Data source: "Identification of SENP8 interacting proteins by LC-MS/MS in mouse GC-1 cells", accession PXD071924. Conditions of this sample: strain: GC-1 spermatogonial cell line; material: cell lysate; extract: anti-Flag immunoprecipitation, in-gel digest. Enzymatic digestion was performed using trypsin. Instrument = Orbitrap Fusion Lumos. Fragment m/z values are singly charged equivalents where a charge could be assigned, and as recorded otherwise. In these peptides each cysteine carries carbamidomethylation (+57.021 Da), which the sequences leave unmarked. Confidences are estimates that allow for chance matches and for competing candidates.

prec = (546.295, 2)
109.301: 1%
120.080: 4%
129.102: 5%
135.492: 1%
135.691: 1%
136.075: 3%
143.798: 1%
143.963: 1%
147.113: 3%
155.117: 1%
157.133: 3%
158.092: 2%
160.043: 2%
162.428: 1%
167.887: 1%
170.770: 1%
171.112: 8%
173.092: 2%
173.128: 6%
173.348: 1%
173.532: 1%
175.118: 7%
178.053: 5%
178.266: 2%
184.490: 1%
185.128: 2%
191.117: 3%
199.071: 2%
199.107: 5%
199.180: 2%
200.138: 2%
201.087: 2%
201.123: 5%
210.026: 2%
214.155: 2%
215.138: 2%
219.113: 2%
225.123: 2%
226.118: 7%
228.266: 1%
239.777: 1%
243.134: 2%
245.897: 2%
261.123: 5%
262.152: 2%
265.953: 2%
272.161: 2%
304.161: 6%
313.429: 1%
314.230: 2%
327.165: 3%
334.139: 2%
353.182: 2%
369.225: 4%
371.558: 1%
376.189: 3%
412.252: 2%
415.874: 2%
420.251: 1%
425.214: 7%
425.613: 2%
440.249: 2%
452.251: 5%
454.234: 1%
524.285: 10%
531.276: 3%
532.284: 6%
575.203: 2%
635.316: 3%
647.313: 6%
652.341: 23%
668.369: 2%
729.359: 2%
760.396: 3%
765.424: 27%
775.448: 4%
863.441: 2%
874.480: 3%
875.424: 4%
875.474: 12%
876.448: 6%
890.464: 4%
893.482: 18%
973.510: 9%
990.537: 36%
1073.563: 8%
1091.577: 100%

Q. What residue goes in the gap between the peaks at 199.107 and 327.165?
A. The gap equals 128.058 and corresponds to glutamine (Q), which has a residue mass of 128.059.

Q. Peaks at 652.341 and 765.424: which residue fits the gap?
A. The residue matching the gap of 113.083 is leucine or isoleucine (L/I), residue mass 113.084.

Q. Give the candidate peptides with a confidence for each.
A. TPQIQVYSR
Match probability: 99%
Alternative assignments: none

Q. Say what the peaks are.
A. immonium Y (136.075); y1-17 (158.092); a2 (171.112); y1 (175.118); b2 (199.107); y2 (262.152); b3 (327.165); a4 (412.252); y3 (425.214); b4 (440.249); y4 (524.285); y5-17 (635.316); y5 (652.341); y6 (765.424); y7-18 (875.474); y7-17 (876.448); y7 (893.482); y8-17 (973.510); y8 (990.537); precursor (1091.577)

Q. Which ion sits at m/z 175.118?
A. Peak m/z 175.118 -> y1: the last residue (R), charge 1+.

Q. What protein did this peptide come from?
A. Beta-2-microglobulin (B2m, P01887), residues 24 to 32.

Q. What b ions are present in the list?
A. b2, b3 and b4.